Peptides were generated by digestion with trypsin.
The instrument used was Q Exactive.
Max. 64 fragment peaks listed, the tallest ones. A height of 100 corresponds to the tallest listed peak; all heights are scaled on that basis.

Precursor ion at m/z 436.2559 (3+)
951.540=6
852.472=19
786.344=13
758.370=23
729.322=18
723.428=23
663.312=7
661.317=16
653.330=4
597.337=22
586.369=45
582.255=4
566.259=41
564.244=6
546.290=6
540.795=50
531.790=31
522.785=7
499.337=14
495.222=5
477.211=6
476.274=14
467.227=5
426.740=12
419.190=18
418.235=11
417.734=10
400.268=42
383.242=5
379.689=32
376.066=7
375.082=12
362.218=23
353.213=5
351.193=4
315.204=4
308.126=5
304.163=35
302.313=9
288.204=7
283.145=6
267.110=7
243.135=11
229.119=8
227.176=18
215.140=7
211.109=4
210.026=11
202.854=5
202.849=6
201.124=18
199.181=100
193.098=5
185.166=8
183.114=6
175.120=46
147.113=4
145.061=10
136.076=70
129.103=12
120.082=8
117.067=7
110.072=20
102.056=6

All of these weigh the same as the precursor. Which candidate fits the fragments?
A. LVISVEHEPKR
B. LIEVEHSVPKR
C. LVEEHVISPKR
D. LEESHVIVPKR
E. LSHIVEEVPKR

Result: B, LIEVEHSVPKR. Per candidate, the matched b and y ions number 3 for A, 13 for B, 3 for C, 5 for D and 5 for E.

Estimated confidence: 0.99
Peak identities:
175.120	y1 +R
400.268	y3 +PK
499.337	y4 +V
586.369	y5 +S
723.428	y6 +H
362.218	y6²⁺
852.472	y7 +E
426.740	y7²⁺
951.540	y8 +V
476.274	y8²⁺
540.795	y9²⁺ +E
597.337	y10²⁺ +I
227.176	b2 +LI
383.242	y3-NH3
353.213	y6-H2O²⁺
417.734	y7-H2O²⁺
531.790	y9-H2O²⁺
199.181	a2
201.124	EV-CO internal
211.109	EV-H2O internal
215.140	IE-CO internal
229.119	EV internal
243.135	IE internal
267.110	EH internal
495.222	EVEH internal
102.056	imm E
110.072	imm H